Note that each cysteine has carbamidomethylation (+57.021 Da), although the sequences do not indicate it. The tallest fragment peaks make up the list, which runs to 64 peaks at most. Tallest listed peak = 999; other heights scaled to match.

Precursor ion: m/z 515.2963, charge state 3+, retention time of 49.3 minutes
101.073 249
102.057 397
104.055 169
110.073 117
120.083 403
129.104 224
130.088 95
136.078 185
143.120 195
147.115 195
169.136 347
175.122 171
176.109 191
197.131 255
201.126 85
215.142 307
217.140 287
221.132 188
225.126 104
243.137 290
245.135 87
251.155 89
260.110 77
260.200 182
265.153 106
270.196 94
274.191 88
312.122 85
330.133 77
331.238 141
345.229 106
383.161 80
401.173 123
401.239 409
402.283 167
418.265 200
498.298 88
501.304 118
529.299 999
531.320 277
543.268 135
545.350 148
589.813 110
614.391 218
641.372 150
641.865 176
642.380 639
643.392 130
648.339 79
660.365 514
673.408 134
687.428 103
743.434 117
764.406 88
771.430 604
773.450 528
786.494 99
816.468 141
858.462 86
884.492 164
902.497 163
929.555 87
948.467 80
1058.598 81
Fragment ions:
mz,ion
147.115,y1
260.200,y2
331.238,y3
531.320,y5
660.365,y6
773.450,y7
902.497,y8
270.196,b2
401.239,b3
201.126,b3²⁺
529.299,b4
265.153,b4²⁺
642.380,b5
771.430,b6
129.104,y1-H2O
130.088,y1-NH3
884.492,y8-H2O
501.304,a4
614.391,a5
743.434,a6
215.142,internal LE-CO
217.140,internal LM-CO
225.126,internal LE-H2O
243.137,internal LE
245.135,internal LM
260.110,internal MQ
312.122,internal EEA-H2O
330.133,internal EEA
401.173,internal EEAA
101.073,imm(Q)
102.057,imm(E)
104.055,imm(M)
Leading candidate: RLMQLEIEEAALK 0.99
Mods: none; Elemental formula: C67H118N18O21S; Share of listed intensity explained: 63%; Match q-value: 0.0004; Measured neutral mass: 1542.867 Da

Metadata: Sample details: material: bacterial cells; medium: meat simulation medium; time: exponential growth phase. Proteins were cut into peptides with trypsin. Spectra from Q Exactive HF-X, fragmentation method HCD.